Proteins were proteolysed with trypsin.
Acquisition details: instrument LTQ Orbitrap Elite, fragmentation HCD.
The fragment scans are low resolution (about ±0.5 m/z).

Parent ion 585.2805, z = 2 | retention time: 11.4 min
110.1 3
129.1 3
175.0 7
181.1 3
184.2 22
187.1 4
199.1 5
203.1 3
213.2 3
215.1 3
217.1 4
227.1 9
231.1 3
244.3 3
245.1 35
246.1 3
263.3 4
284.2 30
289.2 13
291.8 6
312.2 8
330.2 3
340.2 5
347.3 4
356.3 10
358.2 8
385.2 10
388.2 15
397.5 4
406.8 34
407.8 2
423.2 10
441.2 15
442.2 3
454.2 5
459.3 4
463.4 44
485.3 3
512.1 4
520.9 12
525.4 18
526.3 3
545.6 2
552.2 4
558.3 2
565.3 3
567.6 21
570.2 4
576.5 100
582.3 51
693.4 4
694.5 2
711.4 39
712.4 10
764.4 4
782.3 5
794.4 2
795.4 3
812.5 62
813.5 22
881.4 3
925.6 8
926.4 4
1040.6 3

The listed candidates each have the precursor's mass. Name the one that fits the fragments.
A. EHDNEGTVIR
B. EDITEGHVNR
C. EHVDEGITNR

The peptide is EDITEGHVNR (B).

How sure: 99%
Assignments: 110.1 (imm H), 175.0 (y1), 217.1 (a2), 227.1 (b2-H2O), 245.1 (b2), 289.2 (y2), 291.8 (y5(2+)), 330.2 (a3), 340.2 (b3-H2O), 356.3 (y6(2+)), 358.2 (b3), 388.2 (y3), 406.8 (y7(2+)), 441.2 (b4-H2O), 459.3 (b4), 463.4 (y8(2+)), 520.9 (y9(2+)), 525.4 (y4), 526.3 (y4 13C), 565.3 (y5-NH3), 570.2 (b5-H2O), 576.5 (p-H2O(2+)), 582.3 (y5), 693.4 (y6-H2O), 694.5 (y6-H2O 13C), 711.4 (y6), 712.4 (y6 13C), 764.4 (b7-H2O), 782.3 (b7), 794.4 (y7-H2O), 795.4 (y7-NH3), 812.5 (y7), 813.5 (y7 13C), 881.4 (b8), 925.6 (y8), 926.4 (y8 13C), 1040.6 (y9)